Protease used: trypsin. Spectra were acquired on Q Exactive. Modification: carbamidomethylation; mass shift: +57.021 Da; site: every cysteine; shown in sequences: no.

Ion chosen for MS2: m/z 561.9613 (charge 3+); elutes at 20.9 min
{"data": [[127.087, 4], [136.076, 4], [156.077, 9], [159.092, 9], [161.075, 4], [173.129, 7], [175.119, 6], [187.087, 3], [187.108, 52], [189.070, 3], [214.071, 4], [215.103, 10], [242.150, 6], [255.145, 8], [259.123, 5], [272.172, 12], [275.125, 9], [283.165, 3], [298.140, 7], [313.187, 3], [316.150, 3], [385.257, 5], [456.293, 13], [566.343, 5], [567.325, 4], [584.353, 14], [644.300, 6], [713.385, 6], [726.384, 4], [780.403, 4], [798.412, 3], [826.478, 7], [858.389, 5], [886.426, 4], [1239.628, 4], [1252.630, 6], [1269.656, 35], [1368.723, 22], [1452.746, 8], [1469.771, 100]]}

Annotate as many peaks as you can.
y1 +R 175.119; y2 +P 272.172; y3 +L 385.257; y4 +A 456.293; y5 +Q 584.353; y7 +LE 826.478; y11 1269.656; y12 +V 1368.723; y13 +T 1469.771; b2 +DV 215.103; b3 +T 316.150; b8 858.389; y2-NH3 255.145; y5-NH3 567.325; y11-NH3 1252.630; y13-NH3 1452.746; y13-H2O++ 726.384; b3-H2O 298.140; a2 187.108; int QAL 313.187

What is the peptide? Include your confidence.
DVTVGRDDLEQALPR
Chance of being right: 0.99
Could also be: n/a

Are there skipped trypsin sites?
1 missed, following R6.

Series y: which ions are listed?
y1, y2, y3, y4, y5, y7, y11, y12 and y13.